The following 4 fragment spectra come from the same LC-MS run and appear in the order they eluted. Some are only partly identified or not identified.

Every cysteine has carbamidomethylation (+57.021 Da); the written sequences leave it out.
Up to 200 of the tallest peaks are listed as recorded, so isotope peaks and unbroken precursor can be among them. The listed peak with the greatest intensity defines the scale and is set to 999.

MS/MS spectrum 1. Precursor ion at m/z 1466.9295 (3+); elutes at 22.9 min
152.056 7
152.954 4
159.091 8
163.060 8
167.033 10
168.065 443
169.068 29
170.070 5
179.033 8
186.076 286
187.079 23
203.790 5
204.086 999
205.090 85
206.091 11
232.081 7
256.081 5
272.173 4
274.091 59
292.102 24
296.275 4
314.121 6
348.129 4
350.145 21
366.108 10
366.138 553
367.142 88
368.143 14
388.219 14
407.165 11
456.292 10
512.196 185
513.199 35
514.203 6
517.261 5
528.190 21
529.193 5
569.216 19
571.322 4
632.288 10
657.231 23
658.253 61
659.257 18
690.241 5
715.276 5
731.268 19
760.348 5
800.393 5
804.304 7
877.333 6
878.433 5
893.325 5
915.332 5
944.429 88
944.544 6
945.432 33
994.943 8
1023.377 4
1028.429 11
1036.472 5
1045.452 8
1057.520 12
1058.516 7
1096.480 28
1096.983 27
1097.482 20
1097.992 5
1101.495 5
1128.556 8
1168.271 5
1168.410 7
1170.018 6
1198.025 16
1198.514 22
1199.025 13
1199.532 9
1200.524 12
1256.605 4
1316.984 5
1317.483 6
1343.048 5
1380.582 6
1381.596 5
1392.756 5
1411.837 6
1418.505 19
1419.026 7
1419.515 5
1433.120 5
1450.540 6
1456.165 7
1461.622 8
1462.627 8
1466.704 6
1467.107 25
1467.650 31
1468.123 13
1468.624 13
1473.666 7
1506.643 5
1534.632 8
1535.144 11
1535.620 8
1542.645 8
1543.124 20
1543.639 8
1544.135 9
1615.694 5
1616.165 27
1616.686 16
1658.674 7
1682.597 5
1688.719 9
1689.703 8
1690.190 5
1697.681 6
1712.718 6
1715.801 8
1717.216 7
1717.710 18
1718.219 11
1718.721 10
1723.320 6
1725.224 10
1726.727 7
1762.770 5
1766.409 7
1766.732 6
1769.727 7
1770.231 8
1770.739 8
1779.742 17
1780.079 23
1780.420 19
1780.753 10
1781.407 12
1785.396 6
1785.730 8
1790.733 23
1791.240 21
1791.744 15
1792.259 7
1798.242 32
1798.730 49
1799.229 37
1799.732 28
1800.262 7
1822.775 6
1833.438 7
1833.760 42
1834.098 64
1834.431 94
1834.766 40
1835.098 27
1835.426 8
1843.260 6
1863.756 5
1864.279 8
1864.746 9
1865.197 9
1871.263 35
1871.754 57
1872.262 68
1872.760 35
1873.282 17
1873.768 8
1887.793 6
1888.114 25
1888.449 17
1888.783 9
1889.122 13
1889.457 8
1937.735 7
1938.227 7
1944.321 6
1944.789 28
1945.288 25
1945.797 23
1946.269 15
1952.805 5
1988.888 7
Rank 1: WNNTGCQALPSQDEGPSK, glycosylated (about 2409 Da of glycan, composition uncertain), taking the precursor as the M+1 isotope peak
Reliability: highly likely
Lower-ranked matches: -
Assigned peaks: HexNAc-2H2O oxonium (168.065), HexNAc-2H2O oxonium iso1 (169.068), HexNAc-2H2O oxonium iso2 (170.070), HexNAc-H2O oxonium (186.076), HexNAc-H2O oxonium iso1 (187.079), HexNAc oxonium (204.086), HexNAc oxonium iso1 (205.090), HexNAc oxonium iso2 (206.091), NeuAc-H2O oxonium (274.091), NeuAc oxonium (292.102), HexHexNAc oxonium (366.138), HexHexNAc oxonium iso1 (367.142), HexHexNAc oxonium iso2 (368.143), y4 (388.219), HexHexNAcFuc oxonium (512.196), HexHexNAcFuc oxonium iso1 (513.199), HexHexNAcFuc oxonium iso2 (514.203), Hex2HexNAc oxonium (528.190), Hex2HexNAc oxonium iso1 (529.193), y6 (632.288), HexHexNAcNeuAc oxonium (657.231), y9 (944.429), y9 iso1 (945.432), b9-17 (1028.429), y10 (1057.520), y10 iso1 (1058.516), Y1^2+ (1096.480), Y1^2+ iso1 (1096.983), Y1^2+ iso2 (1097.482), Y1^2+ iso3 (1097.992), Y2^2+ (1198.025)

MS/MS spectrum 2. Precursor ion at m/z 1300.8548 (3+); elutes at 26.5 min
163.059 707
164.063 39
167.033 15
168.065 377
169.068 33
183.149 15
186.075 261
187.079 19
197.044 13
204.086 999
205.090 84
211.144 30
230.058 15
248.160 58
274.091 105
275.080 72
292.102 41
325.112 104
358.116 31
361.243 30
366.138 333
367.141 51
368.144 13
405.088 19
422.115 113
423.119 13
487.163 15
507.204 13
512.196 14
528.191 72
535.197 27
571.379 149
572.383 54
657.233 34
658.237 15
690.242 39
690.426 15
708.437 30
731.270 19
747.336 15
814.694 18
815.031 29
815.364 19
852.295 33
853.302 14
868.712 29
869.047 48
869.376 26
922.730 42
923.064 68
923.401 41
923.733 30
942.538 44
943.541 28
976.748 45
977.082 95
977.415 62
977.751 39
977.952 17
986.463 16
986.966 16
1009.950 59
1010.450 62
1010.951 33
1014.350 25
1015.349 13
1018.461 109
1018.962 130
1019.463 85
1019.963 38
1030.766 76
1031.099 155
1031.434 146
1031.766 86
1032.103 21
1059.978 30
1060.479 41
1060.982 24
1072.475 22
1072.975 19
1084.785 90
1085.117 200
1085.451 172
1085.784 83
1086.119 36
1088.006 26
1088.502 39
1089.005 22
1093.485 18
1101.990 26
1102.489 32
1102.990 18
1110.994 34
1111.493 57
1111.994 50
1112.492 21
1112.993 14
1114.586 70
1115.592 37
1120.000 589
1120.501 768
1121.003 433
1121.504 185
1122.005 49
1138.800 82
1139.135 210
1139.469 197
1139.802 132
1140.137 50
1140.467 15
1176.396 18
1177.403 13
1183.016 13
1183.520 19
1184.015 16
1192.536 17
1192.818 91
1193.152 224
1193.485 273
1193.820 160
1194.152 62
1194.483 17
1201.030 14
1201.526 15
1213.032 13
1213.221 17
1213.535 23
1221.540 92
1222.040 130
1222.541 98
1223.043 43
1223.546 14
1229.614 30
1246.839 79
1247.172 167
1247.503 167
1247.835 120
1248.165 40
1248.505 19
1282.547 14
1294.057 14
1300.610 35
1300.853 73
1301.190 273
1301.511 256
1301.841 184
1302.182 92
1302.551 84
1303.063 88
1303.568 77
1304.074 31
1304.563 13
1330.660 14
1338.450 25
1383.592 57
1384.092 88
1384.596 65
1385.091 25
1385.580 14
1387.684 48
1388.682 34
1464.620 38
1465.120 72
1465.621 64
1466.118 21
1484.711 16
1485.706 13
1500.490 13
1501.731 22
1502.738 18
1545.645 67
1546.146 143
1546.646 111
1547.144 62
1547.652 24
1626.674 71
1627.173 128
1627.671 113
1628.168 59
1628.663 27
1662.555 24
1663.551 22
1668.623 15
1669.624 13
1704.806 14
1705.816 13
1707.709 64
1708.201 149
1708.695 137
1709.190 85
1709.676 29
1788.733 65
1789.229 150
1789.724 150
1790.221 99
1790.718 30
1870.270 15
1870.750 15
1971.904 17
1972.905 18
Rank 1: CNM(ox)INGTDGDSFHPLITK plus an N-glycan near 1865 Da; its composition is open
Reliability: highly likely
Lower-ranked matches: -
Assigned peaks: HexNAc-2H2O oxonium (168.065), HexNAc-2H2O oxonium iso1 (169.068), PL-28 internal (183.149), HexNAc-H2O oxonium (186.075), HexNAc-H2O oxonium iso1 (187.079), HexNAc oxonium (204.086), HexNAc oxonium iso1 (205.090), PL internal (211.144), y2 (248.160), b2 (275.080), b3-64 (358.116), y3 (361.243), HexHexNAc oxonium (366.138), HexHexNAc oxonium iso1 (367.141), HexHexNAc oxonium iso2 (368.144), b3-17 (405.088), b3 (422.115), b3 iso1 (423.119), a4 (507.204), Hex2HexNAc oxonium (528.191), b4 (535.197), y5 (571.379), y5 iso1 (572.383), y6-18 (690.426), y6 (708.437), Y2^3+ (814.694), Y2^3+ iso1 (815.031), Y2^3+ iso2 (815.364), Y3^3+ (868.712), Y3^3+ iso1 (869.047), Y3^3+ iso2 (869.376), Y4^3+ (922.730), Y4^3+ iso1 (923.064), Y4^3+ iso2 (923.401), Y4^3+ iso3 (923.733), y8 (942.538), y8 iso1 (943.541), Y5^3+ (976.748), Y5^3+ iso1 (977.082), Y5^3+ iso2 (977.415), Y5^3+ iso3 (977.751), Y0^2+ (1018.461), Y0^2+ iso1 (1018.962), Y0^2+ iso2 (1019.463), Y0^2+ iso3 (1019.963), y10 (1114.586), y10 iso1 (1115.592), Y1^2+ (1120.000), Y1^2+ iso1 (1120.501), Y1^2+ iso2 (1121.003), Y1^2+ iso3 (1121.504), Y2^2+ (1221.540), Y2^2+ iso1 (1222.040), Y2^2+ iso2 (1222.541), Y2^2+ iso3 (1223.043), y11 (1229.614), p^3+ (1300.853), p^3+ iso1 (1301.190), y12 (1330.660), Y4^2+ (1383.592), Y4^2+ iso1 (1384.092), Y4^2+ iso2 (1384.596), Y4^2+ iso3 (1385.091), y13 (1387.684), y13 iso1 (1388.682), Y5^2+ (1464.620), Y5^2+ iso1 (1465.120), Y5^2+ iso2 (1465.621), Y5^2+ iso3 (1466.118), y14 (1501.731), y14 iso1 (1502.738)

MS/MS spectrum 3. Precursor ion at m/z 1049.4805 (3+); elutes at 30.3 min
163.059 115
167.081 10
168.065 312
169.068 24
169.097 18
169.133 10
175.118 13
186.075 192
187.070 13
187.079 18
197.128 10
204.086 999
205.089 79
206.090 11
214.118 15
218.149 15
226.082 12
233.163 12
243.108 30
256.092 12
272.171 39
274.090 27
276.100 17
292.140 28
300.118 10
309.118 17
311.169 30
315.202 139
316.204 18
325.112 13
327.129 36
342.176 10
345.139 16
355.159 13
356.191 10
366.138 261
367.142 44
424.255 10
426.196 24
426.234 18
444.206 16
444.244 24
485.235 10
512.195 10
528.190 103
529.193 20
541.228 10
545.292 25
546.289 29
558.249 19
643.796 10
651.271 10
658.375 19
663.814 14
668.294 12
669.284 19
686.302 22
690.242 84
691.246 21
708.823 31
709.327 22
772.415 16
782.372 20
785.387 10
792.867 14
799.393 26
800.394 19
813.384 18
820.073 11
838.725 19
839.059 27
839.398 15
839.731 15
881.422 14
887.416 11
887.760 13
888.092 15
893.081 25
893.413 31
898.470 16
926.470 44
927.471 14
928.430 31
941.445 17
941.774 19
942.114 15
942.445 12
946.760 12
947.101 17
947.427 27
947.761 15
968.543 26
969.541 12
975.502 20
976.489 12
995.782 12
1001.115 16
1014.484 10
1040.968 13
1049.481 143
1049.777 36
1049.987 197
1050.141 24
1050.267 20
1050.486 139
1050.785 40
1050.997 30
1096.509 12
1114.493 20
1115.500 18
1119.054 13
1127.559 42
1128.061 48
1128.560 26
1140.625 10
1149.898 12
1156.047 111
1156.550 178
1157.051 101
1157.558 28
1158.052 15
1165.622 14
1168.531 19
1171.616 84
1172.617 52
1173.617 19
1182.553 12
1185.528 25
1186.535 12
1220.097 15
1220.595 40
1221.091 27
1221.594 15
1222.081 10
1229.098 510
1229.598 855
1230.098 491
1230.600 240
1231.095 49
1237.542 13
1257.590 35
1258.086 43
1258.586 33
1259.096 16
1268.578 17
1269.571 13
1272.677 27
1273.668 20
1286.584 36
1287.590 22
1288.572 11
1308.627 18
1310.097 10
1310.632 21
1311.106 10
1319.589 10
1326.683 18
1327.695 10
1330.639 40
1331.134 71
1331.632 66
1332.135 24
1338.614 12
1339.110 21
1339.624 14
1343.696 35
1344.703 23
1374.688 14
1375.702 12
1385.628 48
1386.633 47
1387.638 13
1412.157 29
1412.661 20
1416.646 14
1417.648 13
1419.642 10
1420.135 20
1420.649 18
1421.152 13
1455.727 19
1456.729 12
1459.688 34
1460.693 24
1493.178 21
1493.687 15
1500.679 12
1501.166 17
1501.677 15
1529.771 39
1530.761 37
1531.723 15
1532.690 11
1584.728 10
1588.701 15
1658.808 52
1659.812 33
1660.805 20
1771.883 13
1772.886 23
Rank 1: ADGTVNQIEGEATPVNLTEPAK plus an N-glycan near 892 Da; its composition is open
Reliability: highly likely
Lower-ranked matches: -
Assigned peaks: HexNAc-2H2O oxonium (168.065), HexNAc-2H2O oxonium iso1 (169.068), PA internal (169.097), PV-28 internal (169.133), HexNAc-H2O oxonium (186.075), b2 (187.070), HexNAc-H2O oxonium iso1 (187.079), PV internal (197.128), HexNAc oxonium (204.086), HexNAc oxonium iso1 (205.089), HexNAc oxonium iso2 (206.090), VN internal (214.118), y2 (218.149), NQ internal (243.108), PVN internal (311.169), y3 (315.202), y3 iso1 (316.204), b4-18 (327.129), VNQ internal (342.176), b4 (345.139), NQI internal (356.191), HexHexNAc oxonium (366.138), HexHexNAc oxonium iso1 (367.142), PVNL internal (424.255), b5-18 (426.196), y4-18 (426.234), b5 (444.206), y4 (444.244), NQIE internal (485.235), Hex2HexNAc oxonium (528.190), Hex2HexNAc oxonium iso1 (529.193), y5 (545.292), b6 (558.249), y6 (658.375), b7-18 (668.294), b7-17 (669.284), b7 (686.302), y7 (772.415), b8-17 (782.372), b8 (799.393), b8 iso1 (800.394), b9 (928.430), Y3^3+ (941.445), Y3^3+ iso1 (941.774), Y3^3+ iso2 (942.114), Y3^3+ iso3 (942.445), y9 (968.543), y9 iso1 (969.541), p^3+ (1049.481), b11 (1114.493), b11 iso1 (1115.500), Y0^2+ (1127.559), Y0^2+ iso1 (1128.061), Y0^2+ iso2 (1128.560), b12 (1185.528), b12 iso1 (1186.535), Y1^2+ (1229.098), Y1^2+ iso1 (1229.598), Y1^2+ iso2 (1230.098), Y1^2+ iso3 (1230.600), a13 (1258.586), b13-18 (1268.578), b13-18 iso1 (1269.571), b13 (1286.584), b13 iso1 (1287.590), y13 (1326.683), y13 iso1 (1327.695), Y2^2+ (1330.639), Y2^2+ iso1 (1331.134), Y2^2+ iso2 (1331.632), Y2^2+ iso3 (1332.135), y14 (1455.727), y14 iso1 (1456.729)

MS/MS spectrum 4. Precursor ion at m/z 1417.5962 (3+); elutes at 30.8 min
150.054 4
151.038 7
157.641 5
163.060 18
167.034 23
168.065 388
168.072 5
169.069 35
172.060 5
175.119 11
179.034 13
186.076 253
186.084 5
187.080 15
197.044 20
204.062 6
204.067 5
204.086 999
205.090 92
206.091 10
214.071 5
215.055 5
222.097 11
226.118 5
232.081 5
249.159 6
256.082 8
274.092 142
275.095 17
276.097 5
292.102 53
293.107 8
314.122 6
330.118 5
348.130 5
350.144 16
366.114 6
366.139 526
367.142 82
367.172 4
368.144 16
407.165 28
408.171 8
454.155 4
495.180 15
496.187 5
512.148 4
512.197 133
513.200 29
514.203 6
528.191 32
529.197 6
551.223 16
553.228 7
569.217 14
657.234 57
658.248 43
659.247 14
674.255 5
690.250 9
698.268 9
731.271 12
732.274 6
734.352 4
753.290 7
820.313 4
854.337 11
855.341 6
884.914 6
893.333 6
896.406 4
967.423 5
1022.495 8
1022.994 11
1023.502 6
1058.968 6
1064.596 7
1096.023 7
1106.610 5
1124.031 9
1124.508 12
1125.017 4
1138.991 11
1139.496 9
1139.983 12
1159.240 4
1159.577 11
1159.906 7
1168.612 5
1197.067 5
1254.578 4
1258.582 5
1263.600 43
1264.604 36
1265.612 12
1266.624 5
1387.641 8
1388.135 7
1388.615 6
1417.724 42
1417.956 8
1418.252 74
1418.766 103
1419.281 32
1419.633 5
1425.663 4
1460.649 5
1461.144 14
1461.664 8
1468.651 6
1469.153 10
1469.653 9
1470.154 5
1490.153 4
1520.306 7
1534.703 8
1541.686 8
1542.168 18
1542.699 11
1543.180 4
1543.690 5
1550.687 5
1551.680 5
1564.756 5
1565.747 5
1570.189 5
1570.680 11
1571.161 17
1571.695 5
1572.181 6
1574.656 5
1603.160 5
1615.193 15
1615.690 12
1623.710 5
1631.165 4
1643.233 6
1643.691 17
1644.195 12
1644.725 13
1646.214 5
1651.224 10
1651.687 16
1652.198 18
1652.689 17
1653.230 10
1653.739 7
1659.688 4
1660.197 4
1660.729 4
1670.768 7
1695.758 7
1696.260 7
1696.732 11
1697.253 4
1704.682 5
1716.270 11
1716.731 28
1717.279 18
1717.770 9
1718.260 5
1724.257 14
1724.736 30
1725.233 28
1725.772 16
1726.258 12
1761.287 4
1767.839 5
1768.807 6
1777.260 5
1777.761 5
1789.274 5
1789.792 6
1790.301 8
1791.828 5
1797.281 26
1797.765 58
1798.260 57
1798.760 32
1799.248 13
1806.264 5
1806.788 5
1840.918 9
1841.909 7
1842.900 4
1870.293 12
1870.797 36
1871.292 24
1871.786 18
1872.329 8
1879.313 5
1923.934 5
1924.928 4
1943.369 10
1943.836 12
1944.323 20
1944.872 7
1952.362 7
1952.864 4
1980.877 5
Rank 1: no confident match

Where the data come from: Tissue samples come in paired C and N pieces from nine donors (G2–G10), possibly cancer and adjacent normal tissue. Plasma and RB samples were processed in triplicate with additional pretreatment variants (SMSC, RPR). The digest was prepared with trypsin. Spectra were acquired by HCD fragmentation.